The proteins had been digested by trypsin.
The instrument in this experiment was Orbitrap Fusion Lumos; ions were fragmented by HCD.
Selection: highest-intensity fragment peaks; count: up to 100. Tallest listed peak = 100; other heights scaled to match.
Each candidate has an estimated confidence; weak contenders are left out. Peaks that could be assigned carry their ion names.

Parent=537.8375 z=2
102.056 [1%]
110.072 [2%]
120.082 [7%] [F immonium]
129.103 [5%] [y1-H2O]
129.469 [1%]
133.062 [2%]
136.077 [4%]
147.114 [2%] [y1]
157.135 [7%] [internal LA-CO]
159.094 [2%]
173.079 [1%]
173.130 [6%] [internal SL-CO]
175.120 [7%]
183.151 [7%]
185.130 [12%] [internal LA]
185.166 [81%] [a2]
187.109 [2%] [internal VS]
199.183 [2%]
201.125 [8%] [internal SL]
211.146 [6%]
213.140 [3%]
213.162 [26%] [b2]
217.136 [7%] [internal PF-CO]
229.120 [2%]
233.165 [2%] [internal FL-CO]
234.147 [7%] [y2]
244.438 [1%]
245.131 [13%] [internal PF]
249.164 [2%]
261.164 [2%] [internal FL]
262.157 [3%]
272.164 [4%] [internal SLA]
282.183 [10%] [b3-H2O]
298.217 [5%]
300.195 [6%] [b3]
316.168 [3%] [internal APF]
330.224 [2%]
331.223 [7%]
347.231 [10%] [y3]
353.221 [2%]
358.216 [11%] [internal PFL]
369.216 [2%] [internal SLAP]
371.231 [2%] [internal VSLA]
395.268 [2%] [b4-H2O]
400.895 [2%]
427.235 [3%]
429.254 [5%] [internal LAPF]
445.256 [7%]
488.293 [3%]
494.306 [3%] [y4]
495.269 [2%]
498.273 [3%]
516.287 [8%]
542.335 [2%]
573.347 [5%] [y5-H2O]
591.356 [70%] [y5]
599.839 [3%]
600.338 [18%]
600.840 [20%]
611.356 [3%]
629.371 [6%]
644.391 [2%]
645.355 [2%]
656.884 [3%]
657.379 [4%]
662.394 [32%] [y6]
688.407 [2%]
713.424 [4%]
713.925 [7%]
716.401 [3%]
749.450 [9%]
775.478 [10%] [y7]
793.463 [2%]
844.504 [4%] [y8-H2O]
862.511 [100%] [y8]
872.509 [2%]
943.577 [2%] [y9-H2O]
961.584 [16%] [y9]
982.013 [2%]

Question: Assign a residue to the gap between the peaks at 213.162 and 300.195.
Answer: Difference 87.033, in line with serine (S) (residue mass 87.032).

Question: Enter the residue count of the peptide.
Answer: 10 residues long.

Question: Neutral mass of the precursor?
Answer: With 1.00728 as the proton mass, (m/z − 1.00728) × 2 = 1073.660 Da.

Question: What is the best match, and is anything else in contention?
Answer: IVSLAPFLSK (very high, 99%)

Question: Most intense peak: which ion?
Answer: The peak at m/z 862.511 is the ion y8, which here means the last 8 residues (SLAPFLSK), charge 1+.

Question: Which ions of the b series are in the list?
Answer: b2 and b3.